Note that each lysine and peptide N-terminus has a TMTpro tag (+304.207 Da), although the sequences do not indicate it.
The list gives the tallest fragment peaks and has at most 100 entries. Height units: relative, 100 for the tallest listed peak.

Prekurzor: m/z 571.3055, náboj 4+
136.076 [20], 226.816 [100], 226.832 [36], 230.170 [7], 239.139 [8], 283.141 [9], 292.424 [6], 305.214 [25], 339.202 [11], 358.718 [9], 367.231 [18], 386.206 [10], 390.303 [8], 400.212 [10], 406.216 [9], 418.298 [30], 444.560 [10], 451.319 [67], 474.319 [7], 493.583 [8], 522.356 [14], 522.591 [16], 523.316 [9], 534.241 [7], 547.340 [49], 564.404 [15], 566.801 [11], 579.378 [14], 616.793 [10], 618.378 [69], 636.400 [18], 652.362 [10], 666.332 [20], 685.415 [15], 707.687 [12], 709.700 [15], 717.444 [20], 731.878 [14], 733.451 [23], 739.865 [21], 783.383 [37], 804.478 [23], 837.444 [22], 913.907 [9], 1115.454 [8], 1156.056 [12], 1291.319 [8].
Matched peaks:
283.141	int PGQ
305.214	cleaved tag
358.718	y4-NH3++
367.231	y4++
390.303	a1
418.298	b1
451.319	y1
547.340	b2
566.801	precursor-H2O++++
579.378	y2
618.378	b3
636.400	y3
666.332	y9++
717.444	b4
733.451	y4
739.865	y10++
783.383	y11++
804.478	b5
Rank 1: LEAVSFDQVFAPGQK + a calcium ion in place of two protons (+37.947 Da) (site open) [90%]
Precursor neutral mass: 2281.193 Da

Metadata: The proteins had been digested by trypsin. Source instrument: Orbitrap Fusion Lumos.